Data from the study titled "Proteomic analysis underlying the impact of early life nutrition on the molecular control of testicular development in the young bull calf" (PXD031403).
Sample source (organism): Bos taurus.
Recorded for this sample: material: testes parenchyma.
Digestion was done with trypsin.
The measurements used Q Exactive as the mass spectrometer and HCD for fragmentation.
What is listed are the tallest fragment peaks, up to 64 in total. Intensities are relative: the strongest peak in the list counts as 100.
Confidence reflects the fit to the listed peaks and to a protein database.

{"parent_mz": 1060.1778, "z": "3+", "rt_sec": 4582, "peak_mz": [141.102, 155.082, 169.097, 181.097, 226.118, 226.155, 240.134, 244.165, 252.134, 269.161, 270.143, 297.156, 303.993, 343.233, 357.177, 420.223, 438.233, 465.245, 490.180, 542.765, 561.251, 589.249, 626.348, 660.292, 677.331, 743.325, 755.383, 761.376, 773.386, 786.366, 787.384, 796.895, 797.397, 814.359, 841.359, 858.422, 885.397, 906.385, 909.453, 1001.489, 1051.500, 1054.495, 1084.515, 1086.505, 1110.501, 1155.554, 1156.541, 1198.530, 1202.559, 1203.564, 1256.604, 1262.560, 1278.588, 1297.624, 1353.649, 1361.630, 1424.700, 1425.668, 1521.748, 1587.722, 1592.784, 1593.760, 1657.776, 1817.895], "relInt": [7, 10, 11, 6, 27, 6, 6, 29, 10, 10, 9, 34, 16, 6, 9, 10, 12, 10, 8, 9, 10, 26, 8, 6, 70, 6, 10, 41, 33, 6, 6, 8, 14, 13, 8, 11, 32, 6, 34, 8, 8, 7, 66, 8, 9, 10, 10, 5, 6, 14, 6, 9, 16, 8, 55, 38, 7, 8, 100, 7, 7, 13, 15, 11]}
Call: IQDVGLM[Oxidation]PMGGM[Oxidation]VPGAAPAPTAPEAAEEDVPK
Certainty: moderate, 70%
Other contenders: IQDVGLM[Oxidation]PM[Oxidation]GGMVPGAAPAPTAPEAAEEDVPK (very low, 30%)
Same sequence; the site is what is uncertain.
Protein's organism: Bos taurus; Neutral mass: 3177.512 Da
Peak labels, taking the likeliest candidate:
* 244.165 = y2
* 343.233 = y3
* 787.384 = y7
* 858.422 = y8
* 1084.515 = y10
* 542.765 = y10²⁺
* 1155.554 = y11
* 1256.604 = y12
* 1353.649 = y13
* 677.331 = y13²⁺
* 1424.700 = y14
* 1521.748 = y15
* 761.376 = y15²⁺
* 1592.784 = y16
* 796.895 = y16²⁺
* 1817.895 = y19
* 909.453 = y19²⁺
* 1203.564 = y25²⁺
* 357.177 = b3
* 626.348 = b6
* 773.386 = b7
* 1001.489 = b9
* 1262.560 = b12
* 1361.630 = b13
* 1657.776 = b17
* 226.155 = y2-H2O
* 438.233 = b4-H2O
* 755.383 = b7-H2O
* 1297.624 = b13-CH4SO
* 1054.495 = p-NH3³⁺
* 141.102 = internal-AP-CO
* 155.082 = internal-PG
* 169.097 = internal-AP
* 226.118 = internal-PGA
* 240.134 = internal-AAP
* 252.134 = internal-APT-H2O
* 270.143 = internal-APT
* 297.156 = internal-PGAA
* 465.245 = internal-PGAAPA
* 490.180 = internal-PMGGM[Oxidation]
* 589.249 = internal-PMGGM[Oxidation]V
* 797.397 = y16²⁺ isotope